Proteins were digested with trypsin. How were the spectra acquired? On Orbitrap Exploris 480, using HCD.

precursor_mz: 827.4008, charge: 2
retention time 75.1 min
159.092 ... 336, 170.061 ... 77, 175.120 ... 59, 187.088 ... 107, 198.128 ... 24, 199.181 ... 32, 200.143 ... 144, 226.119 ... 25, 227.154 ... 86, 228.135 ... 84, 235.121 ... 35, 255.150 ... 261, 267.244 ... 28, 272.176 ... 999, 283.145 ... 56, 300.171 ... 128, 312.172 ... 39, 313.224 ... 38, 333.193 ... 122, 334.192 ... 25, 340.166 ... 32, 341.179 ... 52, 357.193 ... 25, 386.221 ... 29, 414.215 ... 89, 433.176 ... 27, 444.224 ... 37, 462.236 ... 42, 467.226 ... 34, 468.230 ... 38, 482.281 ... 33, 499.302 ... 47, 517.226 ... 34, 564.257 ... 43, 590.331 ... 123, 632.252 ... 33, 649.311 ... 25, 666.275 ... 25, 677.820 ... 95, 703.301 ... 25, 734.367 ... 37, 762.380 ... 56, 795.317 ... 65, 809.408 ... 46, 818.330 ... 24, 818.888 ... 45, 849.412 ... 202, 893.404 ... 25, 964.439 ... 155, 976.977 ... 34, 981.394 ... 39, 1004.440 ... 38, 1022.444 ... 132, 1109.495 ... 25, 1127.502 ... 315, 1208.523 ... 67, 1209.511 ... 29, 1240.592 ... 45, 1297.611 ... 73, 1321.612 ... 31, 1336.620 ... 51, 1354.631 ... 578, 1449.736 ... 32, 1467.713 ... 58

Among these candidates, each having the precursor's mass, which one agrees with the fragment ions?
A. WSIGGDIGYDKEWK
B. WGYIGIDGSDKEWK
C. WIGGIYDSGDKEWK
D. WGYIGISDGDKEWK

(C)

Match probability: 99%
Labelled peaks:
| m/z | ion |
|---|---|
| 272.18 | a2 |
| 1354.63 | y12 |
| 159.09 | imm. W |
| 1127.50 | y9 |
| 849.41 | y7 |
| 964.44 | y8 |
| 300.17 | b2 |
| 590.33 | y4 |
| 333.19 | y2 |
| 677.82 | y12(2+) |
| 414.22 | b4 |
| 228.14 | internal-IGG |
| 1297.61 | y11 |
| 1467.71 | y13 |
| 762.38 | y6 |
| 1336.62 | y12-H2O |
| 1240.59 | y10 |
| 818.89 | prec-NH3(2+) |
| 564.26 | y9(2+) |
| 462.24 | y3 |
| 734.37 | y13(2+) |
| 444.22 | y3-H2O |
| 1321.61 | b12 |
| 386.22 | a4 |
| 357.19 | b3 |
| 1109.50 | y9-H2O |
| 649.31 | y11(2+) |